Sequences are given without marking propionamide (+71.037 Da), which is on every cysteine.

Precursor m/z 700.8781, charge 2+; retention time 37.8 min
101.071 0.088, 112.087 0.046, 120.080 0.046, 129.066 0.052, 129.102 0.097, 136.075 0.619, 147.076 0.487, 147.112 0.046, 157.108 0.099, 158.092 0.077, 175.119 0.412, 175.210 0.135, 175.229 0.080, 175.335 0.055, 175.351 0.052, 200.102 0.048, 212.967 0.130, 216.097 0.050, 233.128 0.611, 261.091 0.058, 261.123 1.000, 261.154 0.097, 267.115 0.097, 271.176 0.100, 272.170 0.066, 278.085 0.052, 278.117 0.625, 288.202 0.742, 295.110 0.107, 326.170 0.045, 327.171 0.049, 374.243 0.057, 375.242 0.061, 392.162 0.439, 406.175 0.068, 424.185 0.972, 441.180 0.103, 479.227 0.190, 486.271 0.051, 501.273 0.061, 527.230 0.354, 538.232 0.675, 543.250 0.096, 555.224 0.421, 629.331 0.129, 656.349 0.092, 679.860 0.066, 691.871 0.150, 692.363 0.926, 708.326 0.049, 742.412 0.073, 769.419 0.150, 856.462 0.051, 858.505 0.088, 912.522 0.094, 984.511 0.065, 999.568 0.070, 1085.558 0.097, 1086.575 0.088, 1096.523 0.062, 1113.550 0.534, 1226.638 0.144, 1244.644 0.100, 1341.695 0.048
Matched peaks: {"Q immonium": 101.071, "R-17 immonium": 112.087, "y_1-18": 157.108, "y_1-17": 158.092, "y_1": 175.119, "y_2-17": 271.176, "y_2": 288.202, "b_4": 543.250, "parent-18^2": 691.871, "parent-17^2": 692.363, "b_6": 769.419, "y_7": 858.505, "b_8": 984.511, "a_9": 1085.558, "b_9-17": 1096.523, "b_9": 1113.550, "b_10": 1226.638, "y_10": 1244.644}
Assignment: REQELLSQELR - firm
Molecular formula: C58H101N19O21 | Calculated mass: 1399.7419 Da | Precursor mass error: -0.2 ppm | Matched intensity: 31% | Bonds covered: 6 of 10 | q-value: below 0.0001 | Protein match: Hydroxyproline dehydrogenase (PRODH2, A6QQ74) | Location: 438-448 | Residues whose order the peaks leave open: E2-E4, S7-Q8

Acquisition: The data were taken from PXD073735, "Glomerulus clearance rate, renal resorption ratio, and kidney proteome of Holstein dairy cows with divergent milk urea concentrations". The sample analysed here came from Bos taurus. Conditions of this sample: strain: German Holstein; material: kidney cortex and medulla; medium: total mixed ration, 15% crude protein. Enzymatic digestion was performed using trypsin. Instrument = Q Exactive HF.